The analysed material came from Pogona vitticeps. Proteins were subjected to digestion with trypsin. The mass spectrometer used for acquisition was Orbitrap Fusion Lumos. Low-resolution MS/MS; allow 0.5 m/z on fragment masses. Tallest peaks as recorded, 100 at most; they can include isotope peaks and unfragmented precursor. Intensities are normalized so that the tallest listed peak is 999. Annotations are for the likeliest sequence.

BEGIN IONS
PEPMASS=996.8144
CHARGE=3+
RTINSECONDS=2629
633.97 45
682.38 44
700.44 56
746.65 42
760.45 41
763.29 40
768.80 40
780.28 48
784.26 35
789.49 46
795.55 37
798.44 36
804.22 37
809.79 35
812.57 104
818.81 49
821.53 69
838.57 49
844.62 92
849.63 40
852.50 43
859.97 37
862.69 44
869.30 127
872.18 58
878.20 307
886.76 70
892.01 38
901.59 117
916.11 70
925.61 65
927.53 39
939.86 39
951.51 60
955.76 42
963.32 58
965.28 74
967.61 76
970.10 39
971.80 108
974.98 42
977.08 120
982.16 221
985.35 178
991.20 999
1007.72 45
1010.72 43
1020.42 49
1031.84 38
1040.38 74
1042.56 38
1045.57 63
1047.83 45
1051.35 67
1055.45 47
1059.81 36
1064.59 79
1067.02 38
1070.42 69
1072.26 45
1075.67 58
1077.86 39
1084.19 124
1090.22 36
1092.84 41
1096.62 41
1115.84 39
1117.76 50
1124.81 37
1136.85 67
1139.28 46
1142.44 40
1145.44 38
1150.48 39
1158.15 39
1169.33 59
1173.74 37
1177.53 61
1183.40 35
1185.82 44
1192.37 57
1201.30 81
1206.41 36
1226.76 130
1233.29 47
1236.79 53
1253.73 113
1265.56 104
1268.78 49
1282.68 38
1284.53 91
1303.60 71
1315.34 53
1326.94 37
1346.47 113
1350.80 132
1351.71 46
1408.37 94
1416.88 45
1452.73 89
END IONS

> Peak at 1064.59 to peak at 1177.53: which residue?
Gap: 112.94 | Match: leucine or isoleucine (L/I) | Residue mass: 113.08

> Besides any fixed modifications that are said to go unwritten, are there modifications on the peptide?
The answer is no.

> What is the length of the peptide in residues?
It contains 28 residues.

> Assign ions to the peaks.
y8+ at 821.53 | y10+ at 1064.59 | y11+ at 1177.53 | y14+ at 1452.73 | y24+++ at 878.20 | b24++ at 1265.56 | b26++ at 1350.80 | b12-NH3+ at 1253.73 | precursor-H2O+++ at 991.20

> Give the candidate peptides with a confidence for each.
GGQDNSRRLTGQHETSSINEFSAGVANR
Confidence: 0.99

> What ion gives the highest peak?
m/z 991.20 is identified as precursor-H2O+++, representing the whole peptide after loss of water.

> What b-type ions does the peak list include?
b24 and b26.

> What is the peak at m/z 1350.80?
m/z 1350.80 is assigned as b26++, that is, the first 26 residues (GGQDNSRRLTGQHETSSINEFSAGVA), charge 2+.